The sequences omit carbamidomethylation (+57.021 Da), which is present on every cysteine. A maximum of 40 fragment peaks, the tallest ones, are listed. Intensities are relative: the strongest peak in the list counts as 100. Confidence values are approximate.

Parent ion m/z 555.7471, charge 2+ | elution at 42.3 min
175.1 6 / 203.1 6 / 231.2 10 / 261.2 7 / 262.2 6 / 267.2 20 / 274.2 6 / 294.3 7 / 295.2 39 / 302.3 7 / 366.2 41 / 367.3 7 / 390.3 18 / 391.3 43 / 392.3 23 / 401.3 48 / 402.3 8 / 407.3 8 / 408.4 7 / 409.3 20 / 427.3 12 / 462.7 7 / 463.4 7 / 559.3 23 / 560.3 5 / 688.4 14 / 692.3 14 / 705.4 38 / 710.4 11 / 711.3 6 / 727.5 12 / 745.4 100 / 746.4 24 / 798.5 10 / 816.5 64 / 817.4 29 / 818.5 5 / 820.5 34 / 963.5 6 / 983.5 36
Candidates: {"M[Oxidation]FAGEGTPER": "secure"}
Modified residues: oxidation on M1
Formula: C46H71N13O17S
Calculated mass: 1109.4812 Da
Mass error: -1.4 ppm
Matched intensity: 61%
Bond coverage: 7 of 9
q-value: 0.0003
Source protein: Fused isobutyryl-CoA mutase (icmF, A0A162G9V9)
Observed mass: 1109.480 Da
Order not shown by the fragments: G6-T7, P8-E9
Identified fragments:
175.1,y1
401.3,y3
559.3,y5
688.4,y6
745.4,y7
816.5,y8
963.5,y9
295.2,b2
366.2,b3
710.4,b7
727.5,y7-H2O
798.5,y8-H2O
692.3,b7-H2O
267.2,a2
367.3,b3+i
402.3,y3+i
560.3,y5+i
711.3,b7+i
746.4,y7+i
817.4,y8+i

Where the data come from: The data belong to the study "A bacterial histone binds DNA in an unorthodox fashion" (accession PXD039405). Recorded for this sample: organism: Bdellovibrio bacteriovorus; material: cells; extract: sucrose gradient top fraction (soluble cytosolic proteins); method: LTQ Orbitrap Velos, CID, 120 min stepped gradient. Proteins were proteolysed with trypsin. How were the ions fragmented? By CID. Fragment tolerance: 0.5 m/z.